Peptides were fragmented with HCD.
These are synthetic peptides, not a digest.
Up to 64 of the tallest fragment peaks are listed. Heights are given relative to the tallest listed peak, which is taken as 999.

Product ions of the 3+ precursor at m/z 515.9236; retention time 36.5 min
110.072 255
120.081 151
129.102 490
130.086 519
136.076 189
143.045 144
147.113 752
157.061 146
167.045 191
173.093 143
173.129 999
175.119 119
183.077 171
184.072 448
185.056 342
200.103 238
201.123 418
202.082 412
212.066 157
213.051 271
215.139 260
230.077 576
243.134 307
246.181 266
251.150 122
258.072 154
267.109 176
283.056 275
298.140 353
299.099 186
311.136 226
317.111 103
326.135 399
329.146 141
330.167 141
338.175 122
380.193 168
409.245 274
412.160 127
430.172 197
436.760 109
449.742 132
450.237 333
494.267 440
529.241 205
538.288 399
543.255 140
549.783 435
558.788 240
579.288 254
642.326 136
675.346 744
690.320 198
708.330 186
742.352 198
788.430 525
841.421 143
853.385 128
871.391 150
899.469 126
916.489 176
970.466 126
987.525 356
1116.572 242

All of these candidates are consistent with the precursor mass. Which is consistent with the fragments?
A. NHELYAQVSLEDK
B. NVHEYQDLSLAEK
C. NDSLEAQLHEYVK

NDSLEAQLHEYVK, listed as C. Matched b and y ions per candidate: 1 for A, 1 for B and 14 for C.

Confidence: 99%
Peak annotations: 110.07: imm(H), 129.10: y1-H2O, 130.09: y1-NH3, 136.08: imm(Y), 147.11: y1, 173.13: int. SL-CO, 200.10: int. AQ, 201.12: int. SL, 202.08: a2, 212.07: b2-H2O, 213.05: b2-NH3, 215.14: int. LE-CO, 230.08: b2, 243.13: int. LE, 246.18: y2, 251.15: int. LH, 267.11: int. HE, 299.10: b3-H2O, 311.14: int. EAQ-H2O, 317.11: b3, 329.15: int. EAQ, 330.17: int. SLE, 338.18: y5^2, 380.19: int. LHE, 409.25: y3, 412.16: int. HEY-H2O, 430.17: int. HEY, 449.74: y7-H2O^2, 450.24: y7-NH3^2, 494.27: y8^2, 529.24: int. HEYV, 538.29: y4, 543.26: int. LHEY, 549.78: y9-H2O^2, 558.79: y9^2, 675.35: y5, 788.43: y6, 899.47: y7-NH3, 916.49: y7, 987.53: y8, 1116.57: y9